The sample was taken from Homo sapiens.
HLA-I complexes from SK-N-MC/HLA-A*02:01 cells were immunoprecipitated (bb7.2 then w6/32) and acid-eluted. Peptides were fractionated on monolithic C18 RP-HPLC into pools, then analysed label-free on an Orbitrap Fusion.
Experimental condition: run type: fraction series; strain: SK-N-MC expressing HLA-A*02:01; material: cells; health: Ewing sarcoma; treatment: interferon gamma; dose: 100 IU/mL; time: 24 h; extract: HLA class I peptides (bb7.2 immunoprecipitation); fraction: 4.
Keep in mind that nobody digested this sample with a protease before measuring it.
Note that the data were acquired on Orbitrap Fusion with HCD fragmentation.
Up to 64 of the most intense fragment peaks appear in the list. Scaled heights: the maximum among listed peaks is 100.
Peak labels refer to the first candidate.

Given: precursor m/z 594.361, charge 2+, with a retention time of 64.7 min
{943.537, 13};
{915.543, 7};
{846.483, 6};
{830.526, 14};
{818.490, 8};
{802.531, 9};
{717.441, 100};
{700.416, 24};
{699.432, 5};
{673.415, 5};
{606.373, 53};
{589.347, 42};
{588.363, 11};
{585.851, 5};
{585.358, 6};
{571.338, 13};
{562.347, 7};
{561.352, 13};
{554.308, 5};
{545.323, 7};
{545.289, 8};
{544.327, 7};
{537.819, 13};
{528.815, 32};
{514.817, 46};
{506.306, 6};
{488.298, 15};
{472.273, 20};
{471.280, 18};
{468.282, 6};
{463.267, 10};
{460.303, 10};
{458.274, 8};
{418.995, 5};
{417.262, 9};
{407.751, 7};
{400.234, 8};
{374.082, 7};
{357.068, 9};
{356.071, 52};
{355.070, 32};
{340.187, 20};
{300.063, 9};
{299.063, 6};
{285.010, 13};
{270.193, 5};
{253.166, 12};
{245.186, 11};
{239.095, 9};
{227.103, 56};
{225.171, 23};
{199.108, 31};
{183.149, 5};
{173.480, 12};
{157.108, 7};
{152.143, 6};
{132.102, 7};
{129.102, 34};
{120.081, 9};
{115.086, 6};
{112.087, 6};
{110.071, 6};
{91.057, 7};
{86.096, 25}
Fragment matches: 86.096 = immonium L/I, 112.087 = immonium R-NH3, 120.081 = immonium F, 132.102 = y1, 245.186 = y2, 253.166 = b2-NH3, 270.193 = b2, 340.187 = int(PEL), 400.234 = b3-NH3, 407.751 = b7^2, 417.262 = b3, 460.303 = a4, 463.267 = b8-H2O^2, 468.282 = int(KPEL), 471.280 = y4, 472.273 = b8^2, 488.298 = b4, 528.815 = b9^2, 561.352 = a5, 571.338 = b5-H2O, 585.358 = parent-H2O^2, 585.851 = parent-NH3^2, 589.347 = b5, 699.432 = b6-H2O, 717.441 = b6, 915.543 = a8, 943.537 = b8
Suggested sequence: RLFATKPELL - very high, 99%
Modified residues: none | Calculated mass: 1186.7074 Da | Share of listed intensity explained: 43% | Bonds covered: 8 of 9 | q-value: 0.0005 | Neutral mass: 1186.707 Da | Residues the ladder does not order: R1-L2